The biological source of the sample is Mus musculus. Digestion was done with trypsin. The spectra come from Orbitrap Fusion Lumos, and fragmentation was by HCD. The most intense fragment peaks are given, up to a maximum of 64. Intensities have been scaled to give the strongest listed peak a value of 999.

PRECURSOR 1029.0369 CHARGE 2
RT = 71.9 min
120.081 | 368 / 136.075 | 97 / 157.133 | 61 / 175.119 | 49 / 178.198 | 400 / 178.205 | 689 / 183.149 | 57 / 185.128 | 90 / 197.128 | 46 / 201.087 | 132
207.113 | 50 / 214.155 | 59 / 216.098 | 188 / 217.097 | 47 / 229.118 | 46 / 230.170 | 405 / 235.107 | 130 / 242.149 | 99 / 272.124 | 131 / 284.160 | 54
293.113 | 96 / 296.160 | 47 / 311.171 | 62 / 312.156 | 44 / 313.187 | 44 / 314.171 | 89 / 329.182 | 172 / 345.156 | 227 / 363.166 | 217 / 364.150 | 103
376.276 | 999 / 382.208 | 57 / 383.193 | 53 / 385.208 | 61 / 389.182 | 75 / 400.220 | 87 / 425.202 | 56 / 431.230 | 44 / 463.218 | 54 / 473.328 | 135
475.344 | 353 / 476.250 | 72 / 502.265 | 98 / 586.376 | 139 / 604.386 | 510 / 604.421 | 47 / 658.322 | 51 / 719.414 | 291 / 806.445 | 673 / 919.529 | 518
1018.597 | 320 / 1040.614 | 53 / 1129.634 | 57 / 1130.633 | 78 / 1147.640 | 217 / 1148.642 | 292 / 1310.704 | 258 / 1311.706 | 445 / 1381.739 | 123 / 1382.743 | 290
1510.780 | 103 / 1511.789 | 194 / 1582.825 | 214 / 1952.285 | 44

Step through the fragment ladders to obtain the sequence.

Neutral precursor mass: 2056.059 Da, from m/z 1029.0369 at charge 2+.

y series, C-terminal end first, starting from the mass of water plus a proton (19.018):
y1 376.276: +357.258 = K(+229.16)
y2 475.344: +99.068 = V
y3 604.386: +129.042 = E
y4 719.414: +115.028 = D
y5 806.445: +87.031 = S
y6 919.529: +113.084 = L/I
y7 1018.597: +99.068 = V
y8 1147.640: +129.043 = E
y9 1310.704: +163.064 = Y
y10 1381.739: +71.035 = A
y11 1510.780: +129.041 = E
Last y -> MH+ (whole peptide): 546.29 = residues left unassigned

b ions read from the N-terminal end; the starting point is a proton (1.007):
b2 235.107: +234.100 = a gap that could be A + Y, or F + S, or H + P
b3 363.166: +128.059 = Q
b4 476.250: +113.084 = L/I

Across the two ladders, b 476.250 to the complement of y 1510.780: 71.04 = A

Combined: <gap 234.100>QLAEAYEVLSDEVK(tmt). These steps give only the mass of each gap. Read L as L or I.

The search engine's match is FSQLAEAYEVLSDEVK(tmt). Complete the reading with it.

234.100 Da is FS, whose residues add up to 234.100.
Its calculated mass is 2056.057 Da, and the precursor gives 2056.059.

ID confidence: confident
Annotation: 120.081 = F immonium, 136.075 = Y immonium, 157.133 = int LA-CO, 185.128 = int LA, 201.087 = int AE, 207.113 = a2, 214.155 = int QL-CO, 216.098 = int SQ, 217.097 = b2-H2O, 229.118 = int EV, 230.170 = tag ion, 235.107 = b2, 242.149 = int QL, 272.124 = int AEA, 293.113 = int YE, 296.160 = int LAE-H2O, 311.171 = int SQL-H2O, 313.187 = int QLA, 314.171 = int LAE, 329.182 = int SQL, 345.156 = b3-H2O, 363.166 = b3, 364.150 = int EAY, 376.276 = y1, 385.208 = int LAEA, 400.220 = int SQLA, 463.218 = int AYEV, 475.344 = y2, 476.250 = b4, 586.376 = y3-H2O, 604.386 = y3, 658.322 = b6-H2O, 719.414 = y4, 806.445 = y5, 919.529 = y6, 1018.597 = y7, 1129.634 = y8-H2O, 1130.633 = y8-H2O isotope, 1147.640 = y8, 1148.642 = y8 isotope, 1310.704 = y9, 1381.739 = y10, 1510.780 = y11